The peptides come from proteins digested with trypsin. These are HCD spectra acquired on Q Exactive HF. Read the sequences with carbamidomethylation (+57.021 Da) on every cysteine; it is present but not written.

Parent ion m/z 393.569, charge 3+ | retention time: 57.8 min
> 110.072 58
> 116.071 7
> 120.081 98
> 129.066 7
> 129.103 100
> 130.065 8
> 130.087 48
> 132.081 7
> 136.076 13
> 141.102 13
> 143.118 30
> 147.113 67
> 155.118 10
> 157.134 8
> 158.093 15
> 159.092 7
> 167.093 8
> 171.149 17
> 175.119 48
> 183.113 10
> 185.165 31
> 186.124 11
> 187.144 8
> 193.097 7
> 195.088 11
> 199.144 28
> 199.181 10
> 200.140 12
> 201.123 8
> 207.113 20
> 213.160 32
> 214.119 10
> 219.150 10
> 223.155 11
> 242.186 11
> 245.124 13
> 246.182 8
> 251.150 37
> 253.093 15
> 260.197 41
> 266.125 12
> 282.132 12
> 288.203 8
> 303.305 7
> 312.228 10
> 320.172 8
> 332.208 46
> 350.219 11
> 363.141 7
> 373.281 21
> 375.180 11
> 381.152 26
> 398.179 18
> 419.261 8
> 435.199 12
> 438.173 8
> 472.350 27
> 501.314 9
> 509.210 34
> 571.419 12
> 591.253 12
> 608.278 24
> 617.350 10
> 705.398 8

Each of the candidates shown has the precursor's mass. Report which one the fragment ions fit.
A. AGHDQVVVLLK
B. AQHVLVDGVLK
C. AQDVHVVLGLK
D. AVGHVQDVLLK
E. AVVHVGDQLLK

A: AGHDQVVVLLK. The number of matched b and y ions is 11 for A, 2 for B, 2 for C, 5 for D and 4 for E.

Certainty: 99%
Annotated peaks: 147.113 y1+, 260.197 y2+, 373.281 y3+, 187.144 y3++, 472.350 y4+, 571.419 y5+, 129.066 b2+, 266.125 b3+, 381.152 b4+, 509.210 b5+, 608.278 b6+, 129.103 y1-H2O+, 130.087 y1-NH3+, 242.186 y2-H2O+, 363.141 b4-H2O+, 591.253 b6-NH3+, 312.228 internal VVL, 438.173 internal GHDQ, 110.072 imm. H